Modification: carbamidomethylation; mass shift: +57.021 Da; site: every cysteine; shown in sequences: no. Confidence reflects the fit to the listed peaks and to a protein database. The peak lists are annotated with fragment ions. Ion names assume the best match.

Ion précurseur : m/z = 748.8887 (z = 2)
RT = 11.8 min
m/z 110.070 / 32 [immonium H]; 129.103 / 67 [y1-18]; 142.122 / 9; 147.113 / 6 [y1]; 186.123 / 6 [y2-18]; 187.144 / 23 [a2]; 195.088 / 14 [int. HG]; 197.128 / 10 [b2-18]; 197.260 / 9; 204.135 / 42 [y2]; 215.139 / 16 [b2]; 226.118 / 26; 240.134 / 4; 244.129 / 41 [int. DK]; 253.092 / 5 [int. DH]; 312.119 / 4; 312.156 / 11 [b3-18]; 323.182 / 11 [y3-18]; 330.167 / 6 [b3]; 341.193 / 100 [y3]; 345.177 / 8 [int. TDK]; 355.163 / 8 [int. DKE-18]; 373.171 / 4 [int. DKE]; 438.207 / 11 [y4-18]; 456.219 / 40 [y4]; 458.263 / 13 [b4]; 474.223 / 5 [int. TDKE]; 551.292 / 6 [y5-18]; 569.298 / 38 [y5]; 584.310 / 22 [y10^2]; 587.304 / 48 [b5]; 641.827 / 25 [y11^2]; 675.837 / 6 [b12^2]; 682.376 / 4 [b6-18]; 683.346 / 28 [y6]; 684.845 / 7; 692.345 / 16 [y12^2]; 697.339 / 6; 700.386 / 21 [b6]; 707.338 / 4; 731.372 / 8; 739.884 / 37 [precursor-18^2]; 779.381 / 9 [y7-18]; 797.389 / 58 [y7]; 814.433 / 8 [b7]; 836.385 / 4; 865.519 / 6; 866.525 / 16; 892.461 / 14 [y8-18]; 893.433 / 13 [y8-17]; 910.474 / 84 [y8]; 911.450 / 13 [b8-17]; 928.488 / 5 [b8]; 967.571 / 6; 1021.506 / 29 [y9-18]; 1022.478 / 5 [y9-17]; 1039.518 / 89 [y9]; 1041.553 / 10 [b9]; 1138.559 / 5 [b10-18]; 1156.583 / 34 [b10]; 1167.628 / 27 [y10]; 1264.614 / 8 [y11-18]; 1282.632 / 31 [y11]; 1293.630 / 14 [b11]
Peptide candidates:
  LTDKELNNIDHGK	firm, 99%
Modified residues: none | Theoretical neutral mass: 1495.7631 Da | Mass error: -0.1 ppm | Explained intensity: 92% | Bonds covered: 12 of 12 | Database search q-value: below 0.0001 | Precursor neutral mass: 1495.763 Da

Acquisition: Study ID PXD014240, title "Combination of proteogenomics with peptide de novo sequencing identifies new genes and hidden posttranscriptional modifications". Organism(s): Sordaria macrospora. Conditions of this sample: strain: R19027 (wild type); genotype: wild type; genome: PRJNA391581; material: mycelium; time: 7 days; medium: BMM liquid medium; method: trypsin digestion, pH 8. Proteolytic enzyme: trypsin.